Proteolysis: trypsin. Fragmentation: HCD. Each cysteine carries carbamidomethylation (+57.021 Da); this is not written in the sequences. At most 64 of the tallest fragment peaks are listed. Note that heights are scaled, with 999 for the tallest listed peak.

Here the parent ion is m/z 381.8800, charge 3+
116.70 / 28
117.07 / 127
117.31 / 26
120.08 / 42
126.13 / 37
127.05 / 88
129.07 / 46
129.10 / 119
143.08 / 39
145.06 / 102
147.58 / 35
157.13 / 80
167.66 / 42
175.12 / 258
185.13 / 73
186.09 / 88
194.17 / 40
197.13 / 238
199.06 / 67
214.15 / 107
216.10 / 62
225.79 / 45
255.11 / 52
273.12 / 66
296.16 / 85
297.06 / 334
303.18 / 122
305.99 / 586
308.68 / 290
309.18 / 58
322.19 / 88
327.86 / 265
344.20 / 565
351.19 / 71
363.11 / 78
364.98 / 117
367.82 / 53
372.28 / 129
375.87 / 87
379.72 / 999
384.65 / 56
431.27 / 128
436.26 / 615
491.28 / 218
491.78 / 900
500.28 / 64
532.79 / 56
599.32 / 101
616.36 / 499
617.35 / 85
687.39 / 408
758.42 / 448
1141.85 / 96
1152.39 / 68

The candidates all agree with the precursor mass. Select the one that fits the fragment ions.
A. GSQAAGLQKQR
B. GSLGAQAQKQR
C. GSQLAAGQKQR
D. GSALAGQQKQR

Answer: C
In terms of matched b and y ions, the counts are 7 for A, 7 for B, 13 for C and 8 for D.

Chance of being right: 99%
Annotation:
117.07	a2
127.05	b2-H2O
129.07	internal AG
143.08	internal AA
145.06	b2
157.13	internal LA-CO
175.12	y1
185.13	internal LA
186.09	internal GQ
216.10	internal SQ
255.11	b3-H2O
273.12	b3
303.18	y2
308.68	y5++
344.20	y6++
375.87	prec-H2O+++
379.72	y7++
431.27	y3
436.26	y8++
491.78	y9-NH3++
500.28	y9++
599.32	y5-NH3
616.36	y5
687.39	y6
758.42	y7